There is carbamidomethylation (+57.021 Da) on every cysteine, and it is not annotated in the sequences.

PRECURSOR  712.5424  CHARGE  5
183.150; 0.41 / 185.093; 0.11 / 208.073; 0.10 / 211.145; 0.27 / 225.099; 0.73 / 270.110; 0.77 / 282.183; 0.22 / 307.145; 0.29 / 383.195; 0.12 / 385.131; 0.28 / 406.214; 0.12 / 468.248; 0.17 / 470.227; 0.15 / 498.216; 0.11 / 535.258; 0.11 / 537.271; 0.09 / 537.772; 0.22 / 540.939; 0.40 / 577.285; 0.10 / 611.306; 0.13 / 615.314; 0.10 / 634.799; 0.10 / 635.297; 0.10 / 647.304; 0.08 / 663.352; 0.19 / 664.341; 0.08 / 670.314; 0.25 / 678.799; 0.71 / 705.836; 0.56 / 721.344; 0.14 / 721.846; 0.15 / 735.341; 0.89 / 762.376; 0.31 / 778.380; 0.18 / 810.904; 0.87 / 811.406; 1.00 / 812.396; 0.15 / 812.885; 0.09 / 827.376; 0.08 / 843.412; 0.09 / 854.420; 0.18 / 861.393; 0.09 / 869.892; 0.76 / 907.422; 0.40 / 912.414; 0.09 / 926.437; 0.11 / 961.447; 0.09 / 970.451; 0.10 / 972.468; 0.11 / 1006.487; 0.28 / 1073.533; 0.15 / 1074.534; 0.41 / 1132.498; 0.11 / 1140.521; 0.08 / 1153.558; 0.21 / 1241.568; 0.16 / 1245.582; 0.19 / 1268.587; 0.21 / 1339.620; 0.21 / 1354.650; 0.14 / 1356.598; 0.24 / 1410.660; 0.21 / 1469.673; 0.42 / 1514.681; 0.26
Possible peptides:
1) SHCLTEVERDELPGDLSPLAADFVEDKEVCK: near certain, 99%
Molecular formula: C151H240N40O55S2
Theoretical neutral mass: 3557.6654 Da
Mass error: +2.9 ppm
Share of listed intensity explained: 80%
Bonds covered: 21 of 30
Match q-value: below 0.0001
Taxon: Zalophus californianus
Peak labels: 183.15 int LP-CO, 185.09 int SP, 211.15 int LP, 225.10 b2+, 270.11 int PGD, 282.18 int PLA, 307.15 y2+, 383.20 int LPGD, 385.13 b3+, 406.21 y3+, 468.25 int PLAAD, 470.23 int PGDLS, 498.22 b4+, 535.26 y4+, 540.94 y14+++, 577.29 y9++, 615.31 int PLAADF, 634.80 y10++, 635.30 y10++ 13C, 663.35 y5+, 670.31 y11++, 678.80 b11++, 705.84 y12++, 735.34 b12++, 762.38 y13++, 778.38 y6+, 810.90 y14++, 811.41 y14++ 13C, 827.38 b7+, 854.42 y15++, 869.89 b15++, 907.42 y7+, 926.44 b16++, 1006.49 y8+, 1153.56 y9+, 1268.59 y10+, 1339.62 y11+, 1356.60 b11+, 1410.66 y12+, 1469.67 b12+

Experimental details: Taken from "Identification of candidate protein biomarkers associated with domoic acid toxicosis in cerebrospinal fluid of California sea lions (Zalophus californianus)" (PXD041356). The sample was sourced from Zalophus californianus. Sample conditions: material: cerebrospinal fluid; setting: stranded animals in rehabilitation, collected post-mortem. The proteins underwent trypsin digestion. The mass spectrometer was Orbitrap Fusion Lumos.